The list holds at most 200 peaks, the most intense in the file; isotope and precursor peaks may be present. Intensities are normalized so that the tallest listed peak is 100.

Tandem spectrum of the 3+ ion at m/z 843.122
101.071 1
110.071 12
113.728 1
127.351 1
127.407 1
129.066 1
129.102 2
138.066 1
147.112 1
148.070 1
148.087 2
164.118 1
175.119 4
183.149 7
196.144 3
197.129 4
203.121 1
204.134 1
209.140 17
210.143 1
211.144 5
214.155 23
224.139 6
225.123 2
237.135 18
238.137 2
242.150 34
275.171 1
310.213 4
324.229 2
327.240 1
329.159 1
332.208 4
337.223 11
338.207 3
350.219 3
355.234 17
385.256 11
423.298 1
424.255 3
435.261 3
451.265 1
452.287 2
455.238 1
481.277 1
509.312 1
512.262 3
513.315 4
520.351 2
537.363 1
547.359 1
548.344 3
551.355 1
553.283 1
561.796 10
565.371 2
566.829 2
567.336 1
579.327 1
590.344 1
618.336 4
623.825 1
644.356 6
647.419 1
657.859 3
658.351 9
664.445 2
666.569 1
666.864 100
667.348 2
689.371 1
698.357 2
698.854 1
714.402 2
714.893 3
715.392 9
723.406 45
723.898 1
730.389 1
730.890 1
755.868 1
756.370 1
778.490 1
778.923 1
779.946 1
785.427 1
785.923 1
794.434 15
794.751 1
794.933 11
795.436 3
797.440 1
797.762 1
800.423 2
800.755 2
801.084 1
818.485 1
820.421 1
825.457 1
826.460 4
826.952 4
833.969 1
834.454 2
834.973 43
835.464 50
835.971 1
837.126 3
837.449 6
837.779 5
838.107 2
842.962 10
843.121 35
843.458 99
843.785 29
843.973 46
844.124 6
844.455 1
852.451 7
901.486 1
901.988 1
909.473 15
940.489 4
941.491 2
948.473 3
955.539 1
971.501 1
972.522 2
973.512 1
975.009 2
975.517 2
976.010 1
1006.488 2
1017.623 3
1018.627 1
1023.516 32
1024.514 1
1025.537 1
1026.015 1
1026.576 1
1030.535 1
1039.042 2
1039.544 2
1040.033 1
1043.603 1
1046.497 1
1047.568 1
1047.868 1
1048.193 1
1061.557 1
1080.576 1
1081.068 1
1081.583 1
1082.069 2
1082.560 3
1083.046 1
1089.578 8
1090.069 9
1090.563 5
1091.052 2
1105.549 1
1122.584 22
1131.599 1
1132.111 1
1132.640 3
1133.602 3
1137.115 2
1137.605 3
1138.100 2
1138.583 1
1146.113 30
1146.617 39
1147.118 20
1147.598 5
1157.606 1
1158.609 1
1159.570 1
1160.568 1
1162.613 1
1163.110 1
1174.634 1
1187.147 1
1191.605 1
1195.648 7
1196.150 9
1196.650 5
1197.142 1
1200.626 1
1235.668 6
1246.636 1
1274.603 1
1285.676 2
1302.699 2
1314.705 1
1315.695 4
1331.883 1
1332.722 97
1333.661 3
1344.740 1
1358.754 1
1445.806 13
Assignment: HVITQFVDSRPDDRIGIVGFAGK (0.90)
Protein match: von Willebrand factor type A (Amuc_1778, B2UMP0)
Protein's organism: Akkermansia muciniphila
Observed mass: 2526.344 Da
Residues whose order the peaks leave open: S9-R10, P11-D12, R14-F20
Annotation: y(1) +K 147.112 | y(2) +G 204.134 | y(3) +A 275.171 | y(10) 1017.623 | y(10)^2+ 509.312 | y(11) +D 1132.640 | y(11)^2+ 566.829 | y(13) +PD 1344.740 | y(15)^2+ +SR 794.434 | y(17)^2+ +VD 901.486 | y(18)^2+ +F 975.009 | y(19)^2+ +Q 1039.042 | y(20)^2+ +T 1089.578 | y(21)^2+ +I 1146.113 | y(22)^2+ +V 1195.648 | b(2) +HV 237.135 | b(3) +I 350.219 | b(4) +T 451.265 | b(5) +Q 579.327 | b(7) +FV 825.457 | b(8) +D 940.489 | b(12)^2+ 698.357 | b(13)^2+ +D 755.868 | b(21)^2+ 1162.613 | y(1)-H2O 129.102 | y(15)-H2O^2+ 785.427 | y(15)-NH3^2+ 785.923 | y(19)-NH3^2+ 1030.535 | y(20)-H2O^2+ 1080.576 | y(21)-H2O^2+ 1137.115 | y(21)-NH3^2+ 1137.605 | b(3)-H2O 332.208 | a(2) 209.140 | parent-H2O^3+ 837.126 | parent-NH3^3+ 837.449 | parent^3+ 843.121 | imm Q 101.071 | imm H 110.071 | a(2) isotope 210.143 | b(2) isotope 238.137 | y(11)^2+ isotope 567.336 | b(12)^2+ isotope 698.854 | b(13)^2+ isotope 756.370 | y(15)^2+ isotope 794.933 | y(15)^2+ 2nd isotope 795.436 | parent-NH3^3+ isotope 837.779 | parent-NH3^3+ 2nd isotope 838.107 | parent^3+ isotope 843.458 | parent^3+ 2nd isotope 843.785 | parent^3+ 3rd isotope 844.124 | y(17)^2+ isotope 901.988 | b(8) isotope 941.491 | y(18)^2+ isotope 975.517 | y(18)^2+ 2nd isotope 976.010 | y(10) isotope 1018.627 | y(19)^2+ isotope 1039.544 | y(20)-H2O^2+ isotope 1081.068 | y(21)-NH3^2+ isotope 1138.100 | y(21)^2+ isotope 1146.617 | y(21)^2+ 2nd isotope 1147.118 | b(21)^2+ isotope 1163.110 | y(22)^2+ isotope 1196.150 | y(22)^2+ 2nd isotope 1196.650 | y(22)^2+ 3rd isotope 1197.142
Apparently also in the isolation window: QILPIVNGHAMQPLR [z=2] - y(1) 175.119 | b(2) 242.150 | b(3) 355.234 | y(3) 385.256 | b(4) 452.287 | y(4) 513.315 | b(5) 565.371 | y(5) 644.356 | y(6) 715.392 | y(7) 852.451 | y(8) 909.473 | y(9) 1023.516 | b(10) 1043.603 | y(10) 1122.584 | b(11) 1174.634 | y(11) 1235.668 | b(12) 1302.699 | y(12) 1332.722 | y(13) 1445.806

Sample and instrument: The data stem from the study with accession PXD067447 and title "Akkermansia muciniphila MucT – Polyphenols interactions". The material is from Akkermansia muciniphila ATCC BAA-835. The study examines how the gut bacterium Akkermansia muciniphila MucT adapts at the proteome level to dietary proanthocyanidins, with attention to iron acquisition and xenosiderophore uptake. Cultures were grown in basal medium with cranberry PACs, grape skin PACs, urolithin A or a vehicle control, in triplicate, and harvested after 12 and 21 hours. The sample: strain: MucT (ATCC BAA-835); material: cells; medium: basal medium; treatment: vehicle control; time: 12 h. For digestion, trypsin was used. Fragment spectra were generated by HCD and measured on Orbitrap Exploris 480.